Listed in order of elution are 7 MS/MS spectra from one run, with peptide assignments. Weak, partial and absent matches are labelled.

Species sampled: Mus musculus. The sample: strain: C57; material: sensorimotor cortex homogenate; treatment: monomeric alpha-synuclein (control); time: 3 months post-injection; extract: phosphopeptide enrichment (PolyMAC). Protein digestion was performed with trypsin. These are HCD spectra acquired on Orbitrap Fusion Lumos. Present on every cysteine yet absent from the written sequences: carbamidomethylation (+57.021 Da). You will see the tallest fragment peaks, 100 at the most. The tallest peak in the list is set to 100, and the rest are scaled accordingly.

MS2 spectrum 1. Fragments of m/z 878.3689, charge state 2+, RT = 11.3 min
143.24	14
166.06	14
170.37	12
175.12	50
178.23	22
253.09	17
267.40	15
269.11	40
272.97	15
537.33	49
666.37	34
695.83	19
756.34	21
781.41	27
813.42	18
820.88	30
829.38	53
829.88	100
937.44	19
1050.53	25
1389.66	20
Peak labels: 175.12 (y1) | 537.33 (y4) | 666.37 (y5) | 781.41 (y6) | 269.11 (b2) | 937.44 (y8-H3PO4) | 1050.53 (y9-H3PO4) | 1389.66 (y12-H3PO4) | 829.38 (precursor-H3PO4²⁺) | 253.09 (int. HD) | 829.88 (precursor-H3PO4²⁺ iso1)
Peptide: MHDSHLSS(ph)DEPKHR
Chance of being right: 50%
Runners-up: MHDSHLS(ph)SDEPKHR [45%]
Localization is not certain.
Protein: Excitatory amino acid transporter 2 (Slc1a2, P43006)

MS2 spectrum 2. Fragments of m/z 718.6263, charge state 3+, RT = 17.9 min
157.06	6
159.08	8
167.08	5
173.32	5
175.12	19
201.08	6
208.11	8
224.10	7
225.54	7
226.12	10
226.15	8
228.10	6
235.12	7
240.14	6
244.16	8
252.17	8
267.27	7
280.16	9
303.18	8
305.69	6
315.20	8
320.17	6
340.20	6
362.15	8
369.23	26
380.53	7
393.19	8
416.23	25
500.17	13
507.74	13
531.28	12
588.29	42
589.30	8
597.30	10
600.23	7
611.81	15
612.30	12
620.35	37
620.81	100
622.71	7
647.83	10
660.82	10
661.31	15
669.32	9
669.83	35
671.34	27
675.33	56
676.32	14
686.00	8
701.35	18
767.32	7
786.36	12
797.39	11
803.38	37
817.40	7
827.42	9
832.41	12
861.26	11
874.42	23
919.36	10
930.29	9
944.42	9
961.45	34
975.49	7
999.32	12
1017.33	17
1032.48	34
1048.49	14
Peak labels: 175.12 (y1) | 303.18 (y3) | 531.28 (y5) | 588.29 (y6) | 675.33 (y7) | 803.38 (y8) | 874.42 (y9) | 961.45 (y10) | 1048.49 (y11) | 320.17 (b2) | 861.26 (b7) | 786.36 (y8-NH3) | 393.19 (y8-H2O²⁺) | 944.42 (y10-NH3) | 930.29 (b8-H2O) | 1017.33 (b9-H2O)
Peptide: RYS(ph)GDSDSSASSAQSGPMGAR
Chance of being right: 40%
Runners-up: RYSGDS(ph)DSSASSAQSGPMGAR [35%]; RY(ph)SGDSDSSASSAQSGPMGAR [20%]; RYSGDSDS(ph)SASSAQSGPMGAR [5%]
Localization is not certain.
Protein: GAS2-like protein 1 (Gas2l1, Q8JZP9)

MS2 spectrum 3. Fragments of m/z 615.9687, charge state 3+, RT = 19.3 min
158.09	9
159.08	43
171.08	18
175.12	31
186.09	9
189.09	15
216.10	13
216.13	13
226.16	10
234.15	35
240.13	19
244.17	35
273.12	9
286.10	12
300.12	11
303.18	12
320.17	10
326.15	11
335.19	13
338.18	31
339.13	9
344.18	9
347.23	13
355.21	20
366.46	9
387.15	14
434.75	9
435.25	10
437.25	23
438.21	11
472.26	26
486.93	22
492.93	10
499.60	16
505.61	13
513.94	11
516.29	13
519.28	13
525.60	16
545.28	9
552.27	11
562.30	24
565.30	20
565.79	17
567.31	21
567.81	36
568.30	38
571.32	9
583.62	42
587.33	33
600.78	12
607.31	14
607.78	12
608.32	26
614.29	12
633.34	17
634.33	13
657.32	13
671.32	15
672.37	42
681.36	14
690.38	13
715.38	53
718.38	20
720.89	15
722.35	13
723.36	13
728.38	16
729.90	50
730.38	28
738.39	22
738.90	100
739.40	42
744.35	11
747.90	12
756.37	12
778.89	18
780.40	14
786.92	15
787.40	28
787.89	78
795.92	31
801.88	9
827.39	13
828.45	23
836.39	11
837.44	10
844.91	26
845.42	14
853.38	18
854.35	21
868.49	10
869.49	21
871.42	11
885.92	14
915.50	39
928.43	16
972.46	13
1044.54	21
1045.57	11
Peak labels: 234.15 (y2) | 347.23 (y3) | 571.32 (y5) | 672.37 (y6) | 868.49 (y8) | 434.75 (y8²⁺) | 159.08 (b2) | 273.12 (b3) | 216.13 (y2-H2O) | 778.89 (y14-NH3²⁺) | 871.42 (y16-NH3²⁺)
Peptide: SANPTRPSS(ph)PVTSHISK
Chance of being right: 70%
Runners-up: SANPTRPS(ph)SPVTSHISK [15%]
Localization is not certain.
Protein: Ubiquitin carboxyl-terminal hydrolase BAP1 (Bap1, Q99PU7)

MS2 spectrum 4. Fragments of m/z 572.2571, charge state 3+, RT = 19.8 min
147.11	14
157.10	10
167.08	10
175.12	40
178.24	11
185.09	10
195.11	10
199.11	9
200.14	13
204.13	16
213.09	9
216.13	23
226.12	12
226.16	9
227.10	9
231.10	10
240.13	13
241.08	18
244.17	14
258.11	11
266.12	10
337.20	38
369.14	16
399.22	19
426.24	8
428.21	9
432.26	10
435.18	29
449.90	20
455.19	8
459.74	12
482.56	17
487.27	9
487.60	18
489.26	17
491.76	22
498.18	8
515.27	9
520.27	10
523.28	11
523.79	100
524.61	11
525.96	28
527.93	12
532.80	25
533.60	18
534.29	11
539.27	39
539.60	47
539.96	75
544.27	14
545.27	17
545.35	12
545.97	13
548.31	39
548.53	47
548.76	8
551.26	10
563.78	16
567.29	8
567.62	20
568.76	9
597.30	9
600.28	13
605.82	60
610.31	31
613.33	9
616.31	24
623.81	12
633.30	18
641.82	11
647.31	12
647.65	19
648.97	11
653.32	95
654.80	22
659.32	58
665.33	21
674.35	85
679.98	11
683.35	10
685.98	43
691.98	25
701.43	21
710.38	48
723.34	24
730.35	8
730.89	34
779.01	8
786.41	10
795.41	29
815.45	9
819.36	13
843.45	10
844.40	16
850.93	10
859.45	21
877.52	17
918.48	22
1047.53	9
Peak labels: 175.12 (y1) | 545.35 (y4) | 701.43 (y6) | 918.48 (y8) | 459.74 (y8²⁺) | 1047.53 (y9) | 616.31 (y11²⁺) | 200.14 (y3-NH3²⁺) | 843.45 (y7-H2O) | 213.09 (b2-NH3)
Peptide: QTS(ph)SSPEGCGVEIKR
Chance of being right: 50%
Runners-up: QTSS(ph)SPEGCGVEIKR [25%]; QT(ph)SSSPEGCGVEIKR [10%]
Localization is not certain.
Protein: DNA repair endonuclease XPF (Ercc4, Q9QZD4)

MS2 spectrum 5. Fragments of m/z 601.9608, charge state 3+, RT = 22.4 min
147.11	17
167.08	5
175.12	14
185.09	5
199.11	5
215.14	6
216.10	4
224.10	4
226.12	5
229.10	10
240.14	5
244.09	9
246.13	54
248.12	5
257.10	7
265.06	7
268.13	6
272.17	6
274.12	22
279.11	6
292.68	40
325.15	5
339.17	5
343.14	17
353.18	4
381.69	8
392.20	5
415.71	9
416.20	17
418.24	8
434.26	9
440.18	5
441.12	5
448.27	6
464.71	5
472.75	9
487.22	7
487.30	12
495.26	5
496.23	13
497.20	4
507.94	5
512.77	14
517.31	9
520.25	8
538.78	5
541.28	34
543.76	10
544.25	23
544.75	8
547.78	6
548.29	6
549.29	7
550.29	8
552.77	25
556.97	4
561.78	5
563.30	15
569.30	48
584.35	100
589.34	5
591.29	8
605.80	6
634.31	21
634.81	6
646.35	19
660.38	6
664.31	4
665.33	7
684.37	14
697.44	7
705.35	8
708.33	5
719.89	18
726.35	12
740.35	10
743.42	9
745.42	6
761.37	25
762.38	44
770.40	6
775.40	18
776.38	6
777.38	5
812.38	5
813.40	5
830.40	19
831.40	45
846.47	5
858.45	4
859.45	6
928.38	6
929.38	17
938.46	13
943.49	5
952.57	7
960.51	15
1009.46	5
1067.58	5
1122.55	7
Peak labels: 175.12 (y1) | 272.17 (y2) | 487.30 (y4) | 584.35 (y5) | 292.68 (y5²⁺) | 697.44 (y6) | 448.27 (y8²⁺) | 952.57 (y9) | 1067.58 (y10) | 684.37 (y13²⁺) | 719.89 (y14²⁺) | 265.06 (b2) | 589.34 (y11-H2O²⁺) | 167.08 (b2-H3PO4) | 268.13 (b3-H3PO4) | 339.17 (b4-H3PO4) | 1009.46 (b11-H3PO4) | 1122.55 (b12-H3PO4) | 561.78 (b12-H3PO4²⁺) | 569.30 (precursor-H3PO4³⁺) | 244.09 (int. AGD)
Peptide: S(ph)PTAGDKDGPTLPSKPR
Chance of being right: 90%
Runners-up: SPT(ph)AGDKDGPTLPSKPR [10%]
Localization is not certain.
Matched intensity: 28%
Protein: Sodium/potassium/calcium exchanger 2 (Slc24a2, Q8BUN9)
Order taken from the database: S1-P2, G5-K7, P10-T11, S14-K15

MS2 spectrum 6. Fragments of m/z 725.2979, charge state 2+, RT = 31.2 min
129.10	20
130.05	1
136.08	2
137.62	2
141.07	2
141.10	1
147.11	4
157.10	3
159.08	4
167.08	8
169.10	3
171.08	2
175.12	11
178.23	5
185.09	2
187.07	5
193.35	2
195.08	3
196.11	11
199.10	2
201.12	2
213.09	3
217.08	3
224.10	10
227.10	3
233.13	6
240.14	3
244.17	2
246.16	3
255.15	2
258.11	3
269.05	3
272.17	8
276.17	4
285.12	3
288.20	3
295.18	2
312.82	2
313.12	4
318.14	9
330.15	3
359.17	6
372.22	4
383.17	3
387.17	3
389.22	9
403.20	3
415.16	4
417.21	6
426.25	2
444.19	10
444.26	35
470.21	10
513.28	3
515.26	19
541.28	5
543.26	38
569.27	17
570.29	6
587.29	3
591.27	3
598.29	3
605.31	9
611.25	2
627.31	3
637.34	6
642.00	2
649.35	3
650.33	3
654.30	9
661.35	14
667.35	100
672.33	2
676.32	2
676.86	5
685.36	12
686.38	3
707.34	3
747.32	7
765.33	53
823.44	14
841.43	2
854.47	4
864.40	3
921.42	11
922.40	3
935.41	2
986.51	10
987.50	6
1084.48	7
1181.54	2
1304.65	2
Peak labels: 175.12 (y1) | 276.17 (y2) | 444.26 (y4) | 611.25 (y5) | 765.33 (y7) | 383.17 (y7²⁺) | 864.40 (y8) | 921.42 (y9) | 1084.48 (y10) | 1181.54 (y11) | 591.27 (y11²⁺) | 269.05 (b2) | 426.25 (y4-H2O) | 513.28 (y5-H3PO4) | 667.35 (y7-H3PO4) | 747.32 (y7-H2O) | 823.44 (y9-H3PO4) | 986.51 (y10-H3PO4) | 171.08 (b2-H3PO4) | 587.29 (b6-H3PO4) | 129.10 (int. GV-CO) | 141.10 (int. PA-CO) | 157.10 (int. GV) | 169.10 (int. PA) | 318.14 (int. PYG) | 417.21 (int. PYGV) | 136.08 (immonium Y)
Peptide: TS(ph)PYGVPGS(ph)PATR
Chance of being right: 70%
Runners-up: T(ph)SPYGVPGS(ph)PATR [30%]
Localization is not certain.
Protein: Potassium/sodium hyperpolarization-activated cyclic nucleotide-gated channel 2 (Hcn2, O88703)

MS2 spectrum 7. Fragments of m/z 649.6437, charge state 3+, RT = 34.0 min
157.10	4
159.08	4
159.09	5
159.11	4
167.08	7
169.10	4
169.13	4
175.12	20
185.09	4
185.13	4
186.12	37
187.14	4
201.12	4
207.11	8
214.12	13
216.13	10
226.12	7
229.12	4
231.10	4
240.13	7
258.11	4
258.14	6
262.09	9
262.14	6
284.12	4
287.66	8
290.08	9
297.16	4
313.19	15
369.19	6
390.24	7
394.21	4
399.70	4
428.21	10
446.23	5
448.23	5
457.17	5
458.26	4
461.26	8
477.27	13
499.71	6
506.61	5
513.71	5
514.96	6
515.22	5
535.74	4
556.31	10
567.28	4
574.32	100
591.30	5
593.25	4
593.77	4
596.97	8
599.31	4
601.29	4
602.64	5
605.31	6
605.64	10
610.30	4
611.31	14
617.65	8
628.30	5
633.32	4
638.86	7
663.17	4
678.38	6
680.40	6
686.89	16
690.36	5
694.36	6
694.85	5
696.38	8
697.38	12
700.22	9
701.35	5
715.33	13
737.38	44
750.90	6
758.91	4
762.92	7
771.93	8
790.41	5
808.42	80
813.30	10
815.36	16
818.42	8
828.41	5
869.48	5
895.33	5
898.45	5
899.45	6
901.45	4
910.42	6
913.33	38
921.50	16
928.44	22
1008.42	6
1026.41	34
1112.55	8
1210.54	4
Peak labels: 262.14 (y2) | 390.24 (y3) | 477.27 (y4) | 574.32 (y5) | 287.66 (y5²⁺) | 737.38 (y6) | 369.19 (y6²⁺) | 808.42 (y7) | 921.50 (y8) | 461.26 (y8²⁺) | 214.12 (b2) | 913.33 (b8) | 457.17 (b8²⁺) | 1026.41 (b9) | 513.71 (b9²⁺) | 1210.54 (b11) | 556.31 (y5-H2O) | 790.41 (y7-H2O) | 818.42 (y15-H3PO4²⁺) | 284.12 (b3-NH3) | 815.36 (b8-H3PO4) | 928.44 (b9-H3PO4) | 186.12 (a2) | 157.10 (int. PS-CO) | 167.08 (int. PS-H2O) | 185.09 (int. PS) | 185.13 (int. IA) | 201.12 (int. DL-CO) | 216.13 (int. SK) | 229.12 (int. DL) | 313.19 (int. PSK) | 428.21 (int. PSKD)
Peptide: NVSKS(ph)DSDLIAYPSKDK
Chance of being right: 50%
Runners-up: NVS(ph)KSDSDLIAYPSKDK [25%]; NVSKSDS(ph)DLIAYPSKDK [25%]
Localization is not certain.
Protein: Ankyrin repeat and sterile alpha motif domain-containing protein 1B (Anks1b, Q8BIZ1)